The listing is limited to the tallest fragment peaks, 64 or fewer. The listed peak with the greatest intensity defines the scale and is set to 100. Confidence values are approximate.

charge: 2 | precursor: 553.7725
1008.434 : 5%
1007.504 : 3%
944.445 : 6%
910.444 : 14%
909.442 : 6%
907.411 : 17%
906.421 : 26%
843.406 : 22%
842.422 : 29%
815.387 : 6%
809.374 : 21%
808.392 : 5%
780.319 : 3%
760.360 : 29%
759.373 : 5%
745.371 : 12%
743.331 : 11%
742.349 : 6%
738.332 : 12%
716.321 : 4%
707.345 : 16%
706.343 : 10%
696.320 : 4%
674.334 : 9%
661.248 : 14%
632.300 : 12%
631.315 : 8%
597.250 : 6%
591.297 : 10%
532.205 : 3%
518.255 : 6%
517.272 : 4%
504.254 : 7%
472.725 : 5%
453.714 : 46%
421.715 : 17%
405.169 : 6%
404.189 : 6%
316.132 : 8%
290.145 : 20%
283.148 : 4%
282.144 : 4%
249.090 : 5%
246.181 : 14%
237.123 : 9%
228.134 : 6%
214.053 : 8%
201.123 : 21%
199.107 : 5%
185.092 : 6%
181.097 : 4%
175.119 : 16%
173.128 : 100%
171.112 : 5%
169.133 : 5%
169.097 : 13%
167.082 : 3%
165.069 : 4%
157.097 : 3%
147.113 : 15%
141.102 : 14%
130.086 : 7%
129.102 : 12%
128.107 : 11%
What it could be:
  TVPAM(ox)SEEVK 0.99
PTMs: oxidation on M5
Precursor error: -1.9 ppm
Explained intensity: 50%
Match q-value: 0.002
Protein match: S1 motif domain-containing protein (AXG93_3384s1210, A0A176WEU9)
Position in protein: 176-185
Organism: Marchantia polymorpha
Observed mass: 1105.530 Da
Stretches of unproven order: T1-V2, S6-E8
Annotation: 129.102 y1-H2O | 130.086 y1-NH3 | 147.113 y1 | 173.128 a2 | 201.123 b2 | 246.181 y2 | 316.132 int PAM(ox) | 421.715 y8-CH4SO 2+ | 453.714 y8 2+ | 532.205 int PAM(ox)SE | 591.297 y5 | 661.248 int PAM(ox)SEE | 674.334 y6-CH4SO | 738.332 y6 | 745.371 y7-CH4SO | 809.374 y7 | 842.422 y8-CH4SO | 906.421 y8

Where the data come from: The material is from Marchantia polymorpha. Protein cleavage by trypsin. MS/MS on Orbitrap Exploris 480, fragmentation by HCD.